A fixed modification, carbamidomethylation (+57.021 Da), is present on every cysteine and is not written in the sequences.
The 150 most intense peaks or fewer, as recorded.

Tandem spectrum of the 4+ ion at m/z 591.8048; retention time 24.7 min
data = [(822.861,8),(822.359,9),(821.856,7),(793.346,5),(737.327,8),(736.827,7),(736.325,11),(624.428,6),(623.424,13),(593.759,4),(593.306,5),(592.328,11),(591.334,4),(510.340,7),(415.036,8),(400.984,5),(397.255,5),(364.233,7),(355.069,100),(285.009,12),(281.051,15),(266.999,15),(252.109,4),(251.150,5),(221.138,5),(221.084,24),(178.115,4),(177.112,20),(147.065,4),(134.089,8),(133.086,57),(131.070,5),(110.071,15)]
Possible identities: {"HNEEYERVEGLDNGVILHLK": "90%"}
PTMs: none
Peak labels: Imm-H 110.071, y5 623.424, b12^2 736.325, b14^2 isotope 822.359, b12^2 2nd isotope 737.327, b14^2 2nd isotope 822.861, b12^2 isotope 736.827, y4 510.340, b14^2 821.856, y5 isotope 624.428, b13^2 793.346, y3 397.255, b2 252.109, b9^2 593.759

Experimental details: Sample conditions: material: biological traces on historical clothing; extract: SDS-PAGE single band, trypsin digest. Digestion enzyme: trypsin. Note that the instrument was Orbitrap Astral.